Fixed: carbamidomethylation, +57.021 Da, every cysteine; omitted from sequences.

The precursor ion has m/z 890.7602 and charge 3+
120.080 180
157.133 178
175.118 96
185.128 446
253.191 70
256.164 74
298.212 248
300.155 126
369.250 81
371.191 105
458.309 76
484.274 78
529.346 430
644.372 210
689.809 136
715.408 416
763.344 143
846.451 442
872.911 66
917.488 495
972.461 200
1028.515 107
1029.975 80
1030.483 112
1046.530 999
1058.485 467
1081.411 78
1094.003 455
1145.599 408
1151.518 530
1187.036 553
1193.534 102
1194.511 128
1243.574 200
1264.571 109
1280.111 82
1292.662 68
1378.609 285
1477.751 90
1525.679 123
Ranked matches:
1. LALADAGDTVEDANFVEAMADAGILR, carrying a sodium ion in place of a proton (+21.982 Da) at an undetermined site - fairly high, 90%
Protein: Leucine--tRNA ligase, cytoplasmic (LARS1, Q9P2J5)
Measured neutral mass: 2669.259 Da
Fragment ions:
175.118	y1 +R
458.309	y4 +GIL
529.346	y5 +A
644.372	y6 +D
715.408	y7 +A
846.451	y8 +M
917.488	y9 +A
1046.530	y10 +E
1145.599	y11 +V
1292.662	y12 +F
1477.751	y14 +AN
972.461	y18^2
1029.975	y19^2 +D
1058.485	y20^2 +G
1094.003	y21^2 +A
1151.518	y22^2 +D
1187.036	y23^2 +A
1243.574	y24^2 +L
185.128	b2 +LA
298.212	b3 +L
369.250	b4 +A
484.274	b5 +D
1193.534	b12
1264.571	b13 +A
1378.609	b14 +N
1525.679	b15 +F
1028.515	y10-18
157.133	a2
256.164	internal ALA
300.155	internal LAD
371.191	internal ALAD
120.080	F immonium
1030.483	y19^2 isotope

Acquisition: Taxonomy: Homo sapiens. Sample details: strain: HEK293T; material: cells; genotype: overexpression of FLAG-tagged LARS; extract: anti-FLAG affinity purification, in-gel digest of LARS band. The peptides result from digestion with trypsin. Acquisition instrument: Orbitrap Eclipse.